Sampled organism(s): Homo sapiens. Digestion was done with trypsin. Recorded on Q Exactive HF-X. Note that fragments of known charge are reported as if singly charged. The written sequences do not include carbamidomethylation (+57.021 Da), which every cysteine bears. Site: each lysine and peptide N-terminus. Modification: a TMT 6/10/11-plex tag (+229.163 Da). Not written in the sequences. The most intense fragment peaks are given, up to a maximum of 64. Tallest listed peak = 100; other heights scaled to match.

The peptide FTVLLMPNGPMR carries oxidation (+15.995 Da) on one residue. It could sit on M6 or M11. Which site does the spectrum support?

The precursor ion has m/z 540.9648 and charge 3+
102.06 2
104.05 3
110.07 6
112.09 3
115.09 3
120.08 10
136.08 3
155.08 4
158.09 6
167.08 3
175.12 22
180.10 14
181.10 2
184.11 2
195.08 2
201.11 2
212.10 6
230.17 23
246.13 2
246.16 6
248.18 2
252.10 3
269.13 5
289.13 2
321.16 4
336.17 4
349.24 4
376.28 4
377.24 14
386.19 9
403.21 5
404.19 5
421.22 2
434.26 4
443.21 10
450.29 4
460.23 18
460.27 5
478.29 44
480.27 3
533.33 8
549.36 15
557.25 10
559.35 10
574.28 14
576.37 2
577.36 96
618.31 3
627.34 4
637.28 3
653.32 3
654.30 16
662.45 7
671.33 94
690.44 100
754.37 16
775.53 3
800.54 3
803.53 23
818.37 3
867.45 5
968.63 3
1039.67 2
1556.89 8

M6 fits y(4)+ at 460.23, y(5)+ at 574.28 and y(6)+ at 671.33; the alternative, M11, fails to. With the modification at M6, the peptide reads FTVLLM[+15.9949]PNGPMR.

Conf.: firm, 99%
Assigned peaks: immonium M at 104.05 | immonium R-NH3 at 112.09 | immonium F at 120.08 | internal-GP at 155.08 | y(1)-NH3+ at 158.09 | y(1)+ at 175.12 | internal-PN-CO at 184.11 | internal-PN at 212.10 | whole tag at 230.17 | internal-PNG at 269.13 | y(2)-NH3+ at 289.13 | y(6)++ at 336.17 | a(1)+ at 349.24 | b(1)+ at 377.24 | y(3)-NH3+ at 386.19 | y(3)+ at 403.21 | y(4)-NH3+ at 443.21 | a(2)+ at 450.29 | y(4)+ at 460.23 | b(2)-H2O+ at 460.27 | b(2)+ at 478.29 | a(3)+ at 549.36 | y(5)-NH3+ at 557.25 | b(3)-H2O+ at 559.35 | y(5)+ at 574.28 | b(3)+ at 577.36 | y(6)-NH3+ at 654.30 | a(4)+ at 662.45 | y(6)+ at 671.33 | b(4)+ at 690.44 | y(7)-CH4SO+ at 754.37 | a(5)+ at 775.53 | b(5)+ at 803.53 | y(7)+ at 818.37 | y(8)-CH4SO+ at 867.45